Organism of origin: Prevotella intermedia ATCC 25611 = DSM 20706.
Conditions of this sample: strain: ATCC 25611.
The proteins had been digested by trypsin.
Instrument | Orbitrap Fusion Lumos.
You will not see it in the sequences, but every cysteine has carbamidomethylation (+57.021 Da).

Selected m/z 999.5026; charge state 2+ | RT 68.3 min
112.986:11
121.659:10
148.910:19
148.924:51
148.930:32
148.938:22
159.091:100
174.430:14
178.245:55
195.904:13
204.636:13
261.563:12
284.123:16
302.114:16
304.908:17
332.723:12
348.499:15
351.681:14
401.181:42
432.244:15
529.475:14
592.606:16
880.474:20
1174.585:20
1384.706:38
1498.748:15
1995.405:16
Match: VDWVNPLYMAYTLLGDK (strong)
Error: -3.1 ppm | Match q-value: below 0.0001 | Precursor neutral mass: 1996.991 Da | Order taken from the database: V1-W3, P6-L7, Y8-M9, A10-L13, L14-K17
Peak annotations:
m/z 159.091: Imm-W
m/z 401.181: b3
m/z 432.244: y4
m/z 880.474: y8
m/z 1174.585: y10
m/z 1384.706: y12
m/z 1498.748: y13